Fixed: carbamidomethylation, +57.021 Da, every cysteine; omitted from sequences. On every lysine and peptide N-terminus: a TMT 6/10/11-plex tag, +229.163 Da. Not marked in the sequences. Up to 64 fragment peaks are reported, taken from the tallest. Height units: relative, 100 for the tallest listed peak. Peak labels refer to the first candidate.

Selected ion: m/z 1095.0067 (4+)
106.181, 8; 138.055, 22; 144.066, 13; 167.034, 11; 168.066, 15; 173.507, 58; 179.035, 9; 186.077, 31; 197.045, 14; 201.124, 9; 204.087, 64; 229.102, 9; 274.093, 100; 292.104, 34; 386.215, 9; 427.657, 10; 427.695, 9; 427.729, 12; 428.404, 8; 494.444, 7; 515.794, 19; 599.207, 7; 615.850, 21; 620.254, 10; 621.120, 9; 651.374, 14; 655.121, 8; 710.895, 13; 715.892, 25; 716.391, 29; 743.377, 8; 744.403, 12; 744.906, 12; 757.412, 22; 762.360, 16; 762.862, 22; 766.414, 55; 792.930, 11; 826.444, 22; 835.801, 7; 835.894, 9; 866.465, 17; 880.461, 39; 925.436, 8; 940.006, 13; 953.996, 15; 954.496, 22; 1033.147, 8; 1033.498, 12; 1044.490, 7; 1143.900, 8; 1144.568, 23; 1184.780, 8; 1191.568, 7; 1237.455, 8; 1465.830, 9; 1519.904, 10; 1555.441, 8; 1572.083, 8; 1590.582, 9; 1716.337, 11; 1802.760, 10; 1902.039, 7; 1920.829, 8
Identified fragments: nothing assigned
Interpretation: unassigned

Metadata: The origin of the sample is Homo sapiens. Conditions of this sample: material: pituitary tumour tissue; clinical group: non-functioning pituitary tumour; extract: TiO2 phosphopeptide enrichment; tmt channels: non-invasive/non-recurrent (126), invasive (127, 129), recurrent (130); fraction: bRPLC fraction 5. The proteins were cleaved with trypsin. The spectra come from LTQ Orbitrap, and fragmentation was by HCD.